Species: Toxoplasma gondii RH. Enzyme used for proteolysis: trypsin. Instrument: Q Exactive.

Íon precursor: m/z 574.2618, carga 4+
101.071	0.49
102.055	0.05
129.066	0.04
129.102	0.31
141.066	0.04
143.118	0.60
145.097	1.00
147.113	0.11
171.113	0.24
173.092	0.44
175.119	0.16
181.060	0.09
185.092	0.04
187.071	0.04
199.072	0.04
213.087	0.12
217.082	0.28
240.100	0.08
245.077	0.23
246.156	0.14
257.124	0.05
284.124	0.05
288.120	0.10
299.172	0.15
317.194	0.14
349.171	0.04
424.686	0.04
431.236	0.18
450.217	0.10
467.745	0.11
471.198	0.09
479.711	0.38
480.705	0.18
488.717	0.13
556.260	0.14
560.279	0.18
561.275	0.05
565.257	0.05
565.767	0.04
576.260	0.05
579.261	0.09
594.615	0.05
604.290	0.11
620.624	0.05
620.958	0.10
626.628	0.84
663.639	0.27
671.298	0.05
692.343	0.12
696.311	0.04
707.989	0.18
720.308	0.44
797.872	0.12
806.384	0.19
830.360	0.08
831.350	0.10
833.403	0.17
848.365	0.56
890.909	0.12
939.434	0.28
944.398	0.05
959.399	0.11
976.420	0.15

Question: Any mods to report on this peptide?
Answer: No, nothing to report.

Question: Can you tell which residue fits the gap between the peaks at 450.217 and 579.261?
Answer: Taking the difference yields 129.044, in agreement with glutamate (E), residue mass 129.043.

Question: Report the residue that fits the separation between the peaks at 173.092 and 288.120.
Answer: The observed gap, 115.028, agrees with the residue mass of aspartate (D), 115.027.

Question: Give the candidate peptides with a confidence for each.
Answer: TADEPDAGKSDSADKNIETSDK
Probability correct: 99%

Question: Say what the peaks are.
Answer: 102.055 is imm(E), 129.102 is y(1)-H2O+, 145.097 is a(2)+, 147.113 is y(1)+, 173.092 is b(2)+, 284.124 is internal PDA, 288.120 is b(3)+, 349.171 is y(3)+, 450.217 is y(4)+, 467.745 is y(8)++, 579.261 is y(5)+, 604.290 is y(11)++, 626.628 is y(18)+++, 692.343 is y(6)+, 696.311 is y(13)-H2O++, 707.989 is y(20)+++, 797.872 is y(15)++, 806.384 is y(7)+, 833.403 is y(16)++, 890.909 is y(17)++, 939.434 is y(18)++

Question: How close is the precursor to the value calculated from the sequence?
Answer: That is an error of -0.6 ppm, since the calculated m/z is 574.2621.